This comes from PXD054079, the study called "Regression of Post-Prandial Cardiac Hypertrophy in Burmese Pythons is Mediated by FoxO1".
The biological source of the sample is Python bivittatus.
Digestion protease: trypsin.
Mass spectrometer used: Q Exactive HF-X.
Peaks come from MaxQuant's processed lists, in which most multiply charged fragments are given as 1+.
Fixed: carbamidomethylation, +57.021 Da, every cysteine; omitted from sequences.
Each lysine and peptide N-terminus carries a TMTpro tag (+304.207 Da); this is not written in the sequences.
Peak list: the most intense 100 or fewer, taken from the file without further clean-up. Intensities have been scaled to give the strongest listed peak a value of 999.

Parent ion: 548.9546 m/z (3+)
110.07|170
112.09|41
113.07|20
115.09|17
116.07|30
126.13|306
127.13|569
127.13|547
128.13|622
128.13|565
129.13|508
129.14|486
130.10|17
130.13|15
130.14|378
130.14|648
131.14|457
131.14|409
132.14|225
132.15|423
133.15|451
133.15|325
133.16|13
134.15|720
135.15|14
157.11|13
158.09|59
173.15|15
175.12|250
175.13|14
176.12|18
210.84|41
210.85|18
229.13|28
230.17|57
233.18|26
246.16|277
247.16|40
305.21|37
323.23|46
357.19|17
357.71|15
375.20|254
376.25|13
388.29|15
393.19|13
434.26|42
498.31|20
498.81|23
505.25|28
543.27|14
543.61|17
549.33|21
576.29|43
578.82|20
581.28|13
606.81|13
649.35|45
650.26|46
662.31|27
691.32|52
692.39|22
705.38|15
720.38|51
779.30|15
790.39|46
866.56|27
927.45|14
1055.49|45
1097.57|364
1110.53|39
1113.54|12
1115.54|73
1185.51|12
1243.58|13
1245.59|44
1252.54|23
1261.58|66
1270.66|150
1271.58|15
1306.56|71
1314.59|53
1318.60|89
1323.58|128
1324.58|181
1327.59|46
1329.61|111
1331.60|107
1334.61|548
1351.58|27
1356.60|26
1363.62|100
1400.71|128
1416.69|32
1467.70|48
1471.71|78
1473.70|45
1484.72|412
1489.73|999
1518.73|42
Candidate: EKECDEAR
Confidence: very high
Not ruled out: none close
Modified residues: only the fixed ones; Elemental formula: C55[13C]14H115N15[15N]4O24S; Calculated monoisotopic mass: 1643.8434 Da; Share of listed intensity explained: 65%; Backbone bonds with an ion: 6 of 7; From protein: Protein Niban (FAM129A, A0A9F2R2V3); Residues: 626-633; Taxon: Python bivittatus; Order not shown by the fragments: C4-D5
Annotated peaks: 175.12 y_1, 246.16 y_2, 375.20 y_3, 650.26 y_5, 779.30 y_6, 434.26 b_1, 866.56 b_2, 498.31 b_3++, 1270.66 b_5, 157.11 y_1-H2O, 158.09 y_1-NH3, 229.13 y_2-NH3, 357.19 y_3-H2O, 112.09 Imm-R-NH3, 305.21 whole tag, 126.13 reporter, 127.13 reporter, 127.13 reporter, 128.13 reporter, 128.13 reporter, 129.13 reporter, 129.14 reporter, 130.13 reporter, 130.14 reporter, 130.14 reporter, 131.14 reporter, 131.14 reporter, 132.14 reporter, 132.15 reporter, 133.15 reporter, 133.15 reporter, 133.16 reporter, 134.15 reporter, 135.15 reporter, 176.12 y_1 13C, 247.16 y_2 13C, 498.81 b_3++ 13C